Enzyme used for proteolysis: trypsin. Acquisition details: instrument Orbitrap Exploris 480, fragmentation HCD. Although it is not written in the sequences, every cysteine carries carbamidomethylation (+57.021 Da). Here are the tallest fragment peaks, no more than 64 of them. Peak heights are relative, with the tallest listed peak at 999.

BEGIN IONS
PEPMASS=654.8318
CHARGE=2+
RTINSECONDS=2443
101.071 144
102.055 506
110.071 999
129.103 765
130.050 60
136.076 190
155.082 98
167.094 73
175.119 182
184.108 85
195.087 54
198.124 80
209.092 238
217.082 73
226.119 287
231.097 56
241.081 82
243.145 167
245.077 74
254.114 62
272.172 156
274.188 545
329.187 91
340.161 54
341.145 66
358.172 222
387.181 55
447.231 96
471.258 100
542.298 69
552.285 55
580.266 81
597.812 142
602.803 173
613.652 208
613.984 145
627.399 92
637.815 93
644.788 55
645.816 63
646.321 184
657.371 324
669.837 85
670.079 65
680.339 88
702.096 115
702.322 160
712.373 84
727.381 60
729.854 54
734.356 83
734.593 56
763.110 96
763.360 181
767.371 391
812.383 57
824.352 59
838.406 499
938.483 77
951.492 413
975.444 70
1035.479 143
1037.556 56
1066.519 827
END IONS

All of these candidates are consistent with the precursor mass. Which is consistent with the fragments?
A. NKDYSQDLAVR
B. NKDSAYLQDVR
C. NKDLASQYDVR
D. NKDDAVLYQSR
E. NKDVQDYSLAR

C fits best. b and y ions that find a matching peak: 8 for A, 9 for B, 14 for C, 6 for D and 6 for E.

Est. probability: 99%
Fragment matches: 101.071 = imm. Q, 136.076 = imm. Y, 175.119 = y1, 226.119 = b2-NH3, 243.145 = b2, 274.188 = y2, 340.161 = b3-H2O, 341.145 = b3-NH3, 358.172 = b3, 471.258 = b4, 542.298 = b5, 552.285 = y4, 597.812 = y10²⁺, 646.321 = precursor-NH3²⁺, 680.339 = y5, 767.371 = y6, 838.406 = y7, 951.492 = y8, 1035.479 = b9, 1066.519 = y9